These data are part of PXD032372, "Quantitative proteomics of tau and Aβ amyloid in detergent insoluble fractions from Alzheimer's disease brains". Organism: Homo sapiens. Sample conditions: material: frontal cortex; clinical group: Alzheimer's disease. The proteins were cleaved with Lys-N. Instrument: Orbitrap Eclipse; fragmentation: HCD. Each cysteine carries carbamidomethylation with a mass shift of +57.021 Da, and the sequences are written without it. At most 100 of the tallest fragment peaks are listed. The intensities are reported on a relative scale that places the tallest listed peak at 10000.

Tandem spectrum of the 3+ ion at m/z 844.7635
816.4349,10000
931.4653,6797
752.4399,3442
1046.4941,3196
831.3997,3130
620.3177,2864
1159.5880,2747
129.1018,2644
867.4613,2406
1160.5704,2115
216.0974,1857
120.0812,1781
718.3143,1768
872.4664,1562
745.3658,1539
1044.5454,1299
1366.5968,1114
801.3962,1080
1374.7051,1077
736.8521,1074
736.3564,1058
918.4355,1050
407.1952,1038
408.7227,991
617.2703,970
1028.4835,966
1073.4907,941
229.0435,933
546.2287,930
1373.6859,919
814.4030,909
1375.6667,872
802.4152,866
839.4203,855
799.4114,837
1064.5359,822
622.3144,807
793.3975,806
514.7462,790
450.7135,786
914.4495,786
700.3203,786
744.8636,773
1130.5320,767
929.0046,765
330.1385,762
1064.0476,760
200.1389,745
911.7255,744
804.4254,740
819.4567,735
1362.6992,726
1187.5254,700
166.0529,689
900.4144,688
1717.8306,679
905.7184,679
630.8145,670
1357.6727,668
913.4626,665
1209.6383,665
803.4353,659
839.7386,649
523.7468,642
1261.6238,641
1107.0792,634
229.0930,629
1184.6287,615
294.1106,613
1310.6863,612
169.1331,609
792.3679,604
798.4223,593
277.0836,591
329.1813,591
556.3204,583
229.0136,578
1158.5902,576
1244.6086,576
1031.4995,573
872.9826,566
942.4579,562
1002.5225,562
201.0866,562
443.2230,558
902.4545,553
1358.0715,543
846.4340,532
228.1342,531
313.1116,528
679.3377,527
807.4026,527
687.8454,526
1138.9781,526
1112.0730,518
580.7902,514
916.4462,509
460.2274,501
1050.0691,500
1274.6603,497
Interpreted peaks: 166.0529 (y1) | 294.1106 (y2) | 407.1952 (y3) | 620.3177 (y5) | 816.4349 (y7) | 408.7227 (y7++) | 931.4653 (y8) | 1044.5454 (y9) | 1158.5902 (y10) | 1373.6859 (y12) | 200.1389 (b2) | 546.2287 (b5) | 617.2703 (b6) | 718.3143 (b7) | 831.3997 (b8) | 918.4355 (b9) | 1046.4941 (b10) | 523.7468 (b10++) | 1159.5880 (b11) | 630.8145 (b12++) | 687.8454 (b13++) | 744.8636 (b14++) | 801.3962 (b15++) | 277.0836 (y2-NH3) | 556.3204 (y5-CH4SO) | 752.4399 (y7-CH4SO) | 799.4114 (y7-NH3) | 867.4613 (y8-CH4SO) | 913.4626 (y8-H2O) | 914.4495 (y8-NH3) | 900.4144 (b9-H2O) | 450.7135 (b9-H2O++) | 1028.4835 (b10-H2O) | 514.7462 (b10-H2O++) | 736.3564 (b14-NH3++) | 216.0974 (int. SQ) | 228.1342 (int. NI) | 229.0930 (int. NN) | 329.1813 (int. LSQ) | 330.1385 (int. TNN) | 443.2230 (int. ITNN) | 736.8521 (b14-NH3++ M+1)
Rank 1: KACADATLSQITNNIDPVGRIQM[+15.9949]
Match confidence: 90%
Precursor mass error: +8.5 ppm | Matched intensity: 58% | Bonds covered: 17 of 22 | Protein: Guanine nucleotide-binding protein G(I)/G(S)/G(T) subunit beta-1 (GNB1, P62873) | Termini: one end was not made by the enzyme | Residues the ladder does not order: K1-A2, C3-D5, P17-V18, G19-R20